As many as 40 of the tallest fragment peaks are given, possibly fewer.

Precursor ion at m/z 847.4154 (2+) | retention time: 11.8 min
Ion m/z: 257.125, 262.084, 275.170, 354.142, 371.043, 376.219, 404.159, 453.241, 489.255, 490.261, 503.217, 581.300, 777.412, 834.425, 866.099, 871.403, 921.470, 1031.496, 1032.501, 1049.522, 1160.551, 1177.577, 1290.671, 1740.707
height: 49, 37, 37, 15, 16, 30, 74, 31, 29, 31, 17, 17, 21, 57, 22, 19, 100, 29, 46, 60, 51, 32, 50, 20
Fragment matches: [(275.17, "y3"), (376.22, "y4"), (490.26, "y5"), (777.41, "y7"), (834.43, "y8"), (921.47, "y9"), (1049.52, "y10"), (1177.58, "y11"), (1290.67, "y12"), (257.13, "b3"), (404.16, "b4"), (1031.50, "y10-H2O"), (1032.50, "y10-NH3"), (1160.55, "y11-NH3"), (581.30, "b6-CH4SO"), (262.08, "int NM(+15.99)")]
Call: AANM(+15.99)LQQSGSK(+72.02)NTGAK, probability 0.90
Mods: oxidation on M4 and lactylation on K11; Backbone bonds with an ion: 10 of 15; Protein: ATP-dependent DNA helicase Q1 (RECQL, P46063); Residues: 627-642; Species: Homo sapiens; Precursor neutral mass: 1692.816 Da; Stretches of unproven order: A1-N3, S10-K11, G14-K16

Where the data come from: Sample organism: Homo sapiens. Conditions of this sample: strain: HepG2; material: cells; health: hepatoblastoma; genotype: wild type; extract: lysine lactylation peptide enrichment (pan anti-Kla). Proteins were proteolysed with trypsin. The measurements used Q Exactive HF as the mass spectrometer and HCD for fragmentation.